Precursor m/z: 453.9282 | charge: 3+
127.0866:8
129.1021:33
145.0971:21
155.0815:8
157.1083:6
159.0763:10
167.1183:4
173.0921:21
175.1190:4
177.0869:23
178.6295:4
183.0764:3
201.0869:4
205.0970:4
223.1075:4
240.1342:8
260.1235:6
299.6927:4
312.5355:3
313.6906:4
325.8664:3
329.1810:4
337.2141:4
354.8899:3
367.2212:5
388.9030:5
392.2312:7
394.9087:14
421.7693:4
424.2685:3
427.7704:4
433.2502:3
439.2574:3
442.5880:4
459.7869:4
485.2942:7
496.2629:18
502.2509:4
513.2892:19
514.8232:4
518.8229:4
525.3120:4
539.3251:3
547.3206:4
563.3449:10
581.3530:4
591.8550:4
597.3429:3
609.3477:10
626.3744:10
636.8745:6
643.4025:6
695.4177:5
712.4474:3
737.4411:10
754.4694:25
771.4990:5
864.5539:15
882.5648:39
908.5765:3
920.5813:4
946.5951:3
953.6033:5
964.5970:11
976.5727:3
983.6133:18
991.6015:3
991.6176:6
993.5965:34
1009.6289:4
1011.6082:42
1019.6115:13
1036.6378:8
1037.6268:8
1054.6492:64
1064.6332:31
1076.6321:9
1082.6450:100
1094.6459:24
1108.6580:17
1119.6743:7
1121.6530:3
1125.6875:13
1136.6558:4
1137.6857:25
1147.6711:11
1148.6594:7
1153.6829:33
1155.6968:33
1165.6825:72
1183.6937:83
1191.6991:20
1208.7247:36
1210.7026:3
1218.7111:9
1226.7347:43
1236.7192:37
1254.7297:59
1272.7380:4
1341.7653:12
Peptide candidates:
1. RRAEIKKEATAS 99%
Modifications: none
Formula: C56H102N20O19
Calculated mass: 1358.7630 Da
Precursor mass error: -0.2 ppm
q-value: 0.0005
Taxon: Caenorhabditis elegans
Order not fixed by the main ion series: A3-E4
Interpreted peaks: int AT-CO 145.0971 | int AT-H2O 155.0815 | b2++ 157.1083 | y2-H2O 159.0763 | int AT 173.0921 | y2 177.0869 | int AE-H2O 183.0764 | int AE 201.0869 | y3-H2O 260.1235 | b5++ 313.6906 | int KEA 329.1810 | b3-NH3 367.2212 | a4 485.2942 | b4-NH3 496.2629 | b4 513.2892 | b5-NH3 609.3477 | b5 626.3744 | b6-NH3 737.4411 | b6 754.4694 | b7-H2O 864.5539 | b7 882.5648 | a8 983.6133 | b8-H2O 993.5965 | b8 1011.6082 | a9 1054.6492 | b9-H2O 1064.6332 | b9 1082.6450 | a10 1155.6968 | b10-H2O 1165.6825 | b10 1183.6937 | a11 1226.7347 | b11-H2O 1236.7192 | b11 1254.7297

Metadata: Sample from Caenorhabditis elegans. Experimental condition: strain: syp-4::ha(ie29); gfp::cosa-1(meIs8); genotype: HA-tagged SYP-4, GFP-tagged COSA-1; material: meiotic nuclei from germline; time: young adult (48 hours after L1); medium: peptone-enriched nematode growth medium with E. coli OP50; treatment: bait: anti-HA antibody (SYP-4::HA); extract: anti-HA immunoprecipitation, in-gel digestion. Digestion: chymotrypsin.